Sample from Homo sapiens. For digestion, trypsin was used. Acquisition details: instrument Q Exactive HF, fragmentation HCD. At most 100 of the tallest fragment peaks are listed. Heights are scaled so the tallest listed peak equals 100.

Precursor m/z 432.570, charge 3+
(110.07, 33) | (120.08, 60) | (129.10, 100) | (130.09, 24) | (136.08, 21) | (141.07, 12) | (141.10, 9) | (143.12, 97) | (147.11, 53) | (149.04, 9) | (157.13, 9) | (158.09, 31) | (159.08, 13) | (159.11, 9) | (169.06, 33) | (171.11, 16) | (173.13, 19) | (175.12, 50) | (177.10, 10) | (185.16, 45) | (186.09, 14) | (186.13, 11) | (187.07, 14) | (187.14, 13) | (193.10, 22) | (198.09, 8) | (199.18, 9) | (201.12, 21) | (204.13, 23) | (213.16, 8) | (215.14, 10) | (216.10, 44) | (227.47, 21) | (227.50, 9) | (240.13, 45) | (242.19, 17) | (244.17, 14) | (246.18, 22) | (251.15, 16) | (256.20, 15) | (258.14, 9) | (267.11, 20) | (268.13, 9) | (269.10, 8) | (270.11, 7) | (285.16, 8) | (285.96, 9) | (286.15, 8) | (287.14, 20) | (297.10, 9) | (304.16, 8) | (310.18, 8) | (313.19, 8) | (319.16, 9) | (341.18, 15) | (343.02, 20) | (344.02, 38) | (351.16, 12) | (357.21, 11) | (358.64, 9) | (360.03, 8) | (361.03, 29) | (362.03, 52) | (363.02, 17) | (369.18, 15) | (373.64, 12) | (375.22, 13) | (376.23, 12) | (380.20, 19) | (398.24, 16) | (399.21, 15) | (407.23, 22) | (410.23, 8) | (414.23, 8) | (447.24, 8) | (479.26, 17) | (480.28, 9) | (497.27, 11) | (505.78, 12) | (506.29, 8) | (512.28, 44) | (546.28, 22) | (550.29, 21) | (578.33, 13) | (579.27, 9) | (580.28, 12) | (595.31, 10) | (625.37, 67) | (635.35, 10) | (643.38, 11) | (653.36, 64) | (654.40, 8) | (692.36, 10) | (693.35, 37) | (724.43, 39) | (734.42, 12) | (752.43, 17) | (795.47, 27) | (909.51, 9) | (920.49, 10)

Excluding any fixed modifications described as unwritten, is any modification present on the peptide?
No reportable modification.

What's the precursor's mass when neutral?
(m/z − 1.00728) × 3 = 1294.688 Da.

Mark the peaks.
147.11: y1 +K | 246.18: y2 +V | 375.22: y3 +E | 512.28: y4 +H | 625.37: y5 +L | 313.19: y5^2 | 724.43: y6 +V | 795.47: y7 +A | 398.24: y7^2 | 909.51: y8 +N | 505.78: y9^2 +T | 187.07: b2 +EG | 129.10: y1-H2O | 130.09: y1-NH3 | 357.21: y3-H2O | 497.27: y9-NH3^2 | 169.06: b2-H2O | 268.13: b3-H2O | 369.18: b4-H2O | 159.08: a2 | 258.14: a3 | 285.16: internal-NAV | 380.20: internal-LHE | 479.26: internal-VLHE | 110.07: imm(H)

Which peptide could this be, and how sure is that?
{"EGVTNAVLHEVK": 0.99}

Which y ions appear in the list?
y1, y2, y3, y4, y5, y6, y7, y8 and y9.

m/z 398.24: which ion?
What appears at m/z 398.24 is y7^2, namely the last 7 residues (AVLHEVK), charge 2+.

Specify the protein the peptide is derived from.
Alpha-ketoglutarate-dependent dioxygenase FTO (FTO, Q9C0B1), residues 411 to 422.